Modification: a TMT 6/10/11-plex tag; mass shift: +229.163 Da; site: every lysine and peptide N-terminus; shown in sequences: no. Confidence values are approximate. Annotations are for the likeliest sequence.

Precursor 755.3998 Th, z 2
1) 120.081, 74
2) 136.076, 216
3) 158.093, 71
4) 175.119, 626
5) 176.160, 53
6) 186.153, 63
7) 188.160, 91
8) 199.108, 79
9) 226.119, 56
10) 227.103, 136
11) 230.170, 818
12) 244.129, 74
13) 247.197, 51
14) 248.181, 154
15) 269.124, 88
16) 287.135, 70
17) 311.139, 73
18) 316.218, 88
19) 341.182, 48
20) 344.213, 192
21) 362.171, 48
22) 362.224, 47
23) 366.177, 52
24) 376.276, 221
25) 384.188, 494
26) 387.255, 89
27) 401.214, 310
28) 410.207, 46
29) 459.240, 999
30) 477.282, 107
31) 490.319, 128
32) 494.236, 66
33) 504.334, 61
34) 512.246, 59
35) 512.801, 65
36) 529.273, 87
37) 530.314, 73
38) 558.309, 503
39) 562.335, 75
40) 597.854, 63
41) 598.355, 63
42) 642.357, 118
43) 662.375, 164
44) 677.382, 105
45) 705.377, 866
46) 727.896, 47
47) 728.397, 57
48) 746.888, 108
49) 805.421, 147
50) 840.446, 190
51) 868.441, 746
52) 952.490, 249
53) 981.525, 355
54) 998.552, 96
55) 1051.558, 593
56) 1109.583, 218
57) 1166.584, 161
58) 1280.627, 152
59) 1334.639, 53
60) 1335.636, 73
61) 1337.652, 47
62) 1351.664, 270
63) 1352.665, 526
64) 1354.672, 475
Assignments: 120.081: imm F, 136.076: imm Y, 158.093: y_1-17, 175.119: y_1, 199.108: int. PE-28, 226.119: int. QP, 227.103: int. PE, 230.170: intact tag, 287.135: y_2-17, 311.139: int. FY, 316.218: a_1, 344.213: b_1, 362.171: int. DVF, 384.188: y_3-17, 401.214: y_3, 410.207: int. VFY, 459.240: b_2, 512.246: y_4-17, 529.273: y_4, 530.314: a_3, 558.309: b_3, 642.357: y_5, 677.382: a_4, 705.377: b_4, 746.888: prec-17^2, 805.421: y_6, 840.446: a_5, 868.441: b_5, 952.490: y_7, 981.525: b_6, 1051.558: y_8, 1109.583: b_7, 1166.584: y_9
Top hit: NDVFYLQPER
Reliability: 99%
Alternative assignments: none close
Modifications: only the fixed ones
Cleavages seen: 8 of 9
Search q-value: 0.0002
Order not fixed by the main ion series: P8-E9

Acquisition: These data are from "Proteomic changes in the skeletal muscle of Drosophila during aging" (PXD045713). Species of origin: Drosophila melanogaster. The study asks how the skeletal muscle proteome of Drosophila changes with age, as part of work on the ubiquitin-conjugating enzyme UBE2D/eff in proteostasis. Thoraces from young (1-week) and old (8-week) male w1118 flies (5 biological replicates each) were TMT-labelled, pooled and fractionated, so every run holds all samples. Recorded for this sample: run type: fraction series; strain: w1118; material: thorax (skeletal muscle), male; mixed conditions: age 1 week and 8 weeks; fraction: 15. Digestion: trypsin. Acquisition details: instrument Orbitrap Fusion, fragmentation HCD.